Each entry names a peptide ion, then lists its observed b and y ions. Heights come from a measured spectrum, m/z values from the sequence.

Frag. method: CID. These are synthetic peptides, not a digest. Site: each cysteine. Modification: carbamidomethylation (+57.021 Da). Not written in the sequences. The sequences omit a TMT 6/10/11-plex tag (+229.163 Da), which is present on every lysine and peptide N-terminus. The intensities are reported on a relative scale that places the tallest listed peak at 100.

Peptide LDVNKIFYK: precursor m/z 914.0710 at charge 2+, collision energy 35
343.254 7 b1
376.276 26 y1
400.249 1 y4 2+
458.281 36 b2
514.829 6 b5 2+
539.339 23 y2
557.350 9 b3
571.371 10 b6 2+
578.878 6 y5 2+
635.900 6 y6 2+
644.905 15 b7 2+
671.393 9 b4
685.434 100 y7 2+
686.407 42 y3
726.437 13 b8 2+
742.948 15 y8 2+
799.492 32 y4
1028.651 24 b5
1141.734 26 b6
1156.749 9 y5
1270.792 17 y6
1288.803 17 b7
1369.861 26 y7
1451.866 15 b8
1484.888 10 y8

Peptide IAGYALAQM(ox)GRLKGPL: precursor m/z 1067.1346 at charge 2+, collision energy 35
634.376 14 b4
643.434 14 y4
705.413 29 b5
714.932 29 y11 2+
756.518 14 y5
818.497 43 b6
831.982 29 y13 2+
860.492 14 y14 2+
889.534 29 b7
896.011 29 y15 2+
912.619 14 y6
924.550 100 b13 2+
953.061 71 b14 2+
969.641 43 y7
1001.587 100 b15 2+
1017.593 57 b8
1315.772 14 y10

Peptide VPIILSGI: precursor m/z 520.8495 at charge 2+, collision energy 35
189.123 10 y2
276.155 41 y3
329.239 7 b1
389.239 38 y4
426.291 3 b2
502.324 31 y5
539.375 14 b3
652.460 52 b4
712.460 7 y7
765.544 100 b5
852.576 28 b6
909.597 21 b7

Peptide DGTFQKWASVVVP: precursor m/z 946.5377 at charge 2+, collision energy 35
661.369 1 b7 2+
696.887 3 b8 2+
740.403 6 b9 2+
789.938 17 b10 2+
839.472 66 b11 2+
889.006 100 b12 2+

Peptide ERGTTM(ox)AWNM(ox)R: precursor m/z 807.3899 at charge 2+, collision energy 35
359.213 8 b1
515.314 24 b2
572.335 8 b3
589.795 8 b8 2+
628.287 52 y10 2+
646.816 8 b9 2+
673.383 4 b4
693.314 8 y5
720.334 12 b10 2+
774.431 100 b5
1099.466 16 y9
1255.567 4 y10
1292.625 4 b9
1439.661 12 b10

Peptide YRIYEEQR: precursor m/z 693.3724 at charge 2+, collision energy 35
303.178 78 y2
393.234 3 b1
413.245 3 b4 2+
432.220 28 y3
477.766 6 b5 2+
497.259 2 y7 2+
542.287 7 b6 2+
549.335 8 b2
561.263 2 y4
606.317 17 b7 2+
662.419 11 b3
724.326 5 y5
825.482 5 b4
837.410 13 y6
954.525 46 b5
993.511 1 y7
1083.567 100 b6
1211.626 21 b7

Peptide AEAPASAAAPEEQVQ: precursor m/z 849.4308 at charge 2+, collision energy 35
430.250 3 b2
501.287 7 b3
669.377 5 b5
729.341 81 y6
756.409 3 b6
800.378 23 y7
827.446 7 b7
871.416 5 y8
898.483 26 b8
942.453 2 y9
969.520 100 b9
1029.485 4 y10
1195.616 2 b11
1197.575 7 y12
1268.612 2 y13
1324.658 2 b12
1452.717 3 b13
1551.785 1 b14

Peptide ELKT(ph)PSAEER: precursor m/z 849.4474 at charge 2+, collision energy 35
304.162 7 y2
359.213 7 b1
433.204 4 y3
472.297 3 b2
504.241 6 y4
554.314 3 b5 2+
591.273 2 y5
597.830 1 b6 2+
613.803 1 y8 2+
633.349 3 b7 2+
670.345 9 y9 2+
688.326 100 y6
697.870 2 b8 2+
762.392 2 b9 2+
829.555 10 b3
869.340 1 y7
1194.654 1 b6
1226.598 2 y8
1265.691 2 b7
1339.682 1 y9
1394.733 4 b8
1523.776 5 b9

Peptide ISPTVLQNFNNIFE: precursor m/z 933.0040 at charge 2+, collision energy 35
295.129 7 y2
343.254 17 b1
430.286 7 b2
628.387 7 b4
636.299 10 y5
727.455 100 b5
783.367 10 y6
840.539 40 b6
897.410 37 y7
968.598 50 b7
1025.469 23 y8
1082.641 20 b8
1138.553 83 y9
1229.709 30 b9
1237.621 3 y10
1343.752 10 b10
1435.722 10 y12
1457.795 10 b11
1522.754 23 y13
1570.879 23 b12

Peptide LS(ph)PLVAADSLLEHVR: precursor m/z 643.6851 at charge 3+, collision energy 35
206.127 1 y3 2+
270.648 2 y4 2+
274.187 14 y2
327.190 18 y5 2+
343.254 6 b1
383.732 10 y6 2+
411.246 44 y3
427.248 22 y7 2+
484.762 12 y8 2+
510.253 20 b2
520.280 21 y9 2+
540.289 87 y4
555.799 29 y10 2+
605.333 50 y11 2+
607.305 13 b3
653.373 100 y5
661.875 3 y12 2+
710.401 65 y13 2+
720.389 86 b4
766.457 35 y6
793.901 6 y14 2+
819.458 97 b5
828.434 35 b13 2+
853.489 36 y7
877.968 32 b14 2+
890.495 36 b6
961.532 12 b7
968.516 41 y8
1039.553 23 y9
1076.559 14 b8
1110.590 25 y10
1163.591 5 b9
1209.659 4 y11
1276.675 2 b10
1518.802 2 b12

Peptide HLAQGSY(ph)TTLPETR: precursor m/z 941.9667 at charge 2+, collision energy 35
276.167 19 y2
367.229 29 b1
405.209 2 y3
480.313 36 b2
502.262 100 y4
530.739 2 y8 2+
551.350 32 b3
574.255 4 y9 2+
584.273 3 b8 2+
602.766 4 y10 2+
615.346 18 y5
634.797 5 b9 2+
679.409 47 b4
691.339 8 b10 2+
702.314 3 y12 2+
716.394 9 y6
736.430 18 b5
758.856 5 y13 2+
804.387 5 b12 2+
817.441 17 y7
823.462 10 b6
854.911 19 b13 2+
1060.471 7 y8
1066.492 14 b7
1147.503 11 y9
1167.540 5 b8
1204.525 45 y10
1268.587 5 b9
1332.583 1 y11
1381.672 60 b10
1403.620 37 y12
1478.724 2 b11
1516.704 17 y13
1607.767 23 b12
1708.814 6 b13

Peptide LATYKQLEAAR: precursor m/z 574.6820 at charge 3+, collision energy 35
175.119 6 y1
317.193 19 y3
343.254 9 b1
344.193 2 y6 2+
414.291 6 b2
446.236 4 y4
515.339 6 b3
518.334 20 b5 2+
522.822 7 y7 2+
559.320 21 y5
582.363 24 b6 2+
604.353 6 y8 2+
638.905 27 b7 2+
654.877 14 y9 2+
678.402 4 b4
687.378 4 y6
690.396 44 y10 2+
703.426 100 b8 2+
738.945 48 b9 2+
774.464 57 b10 2+

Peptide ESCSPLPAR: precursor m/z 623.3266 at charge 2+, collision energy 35
175.119 2 y1
246.156 1 y2
343.209 15 y3
359.213 23 b1
444.224 1 y8 2+
446.245 11 b2
456.293 3 y4
553.346 24 y5
606.275 19 b3
640.378 13 y6
693.307 36 b4
790.360 7 b5
800.408 14 y7
887.440 52 y8
903.444 100 b6
1000.497 4 b7
1071.534 27 b8

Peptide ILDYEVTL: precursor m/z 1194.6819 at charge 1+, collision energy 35
343.254 2 b1
456.338 7 b2
571.365 54 b3
734.429 17 b4
863.471 92 b5
962.540 100 b6
1063.587 53 b7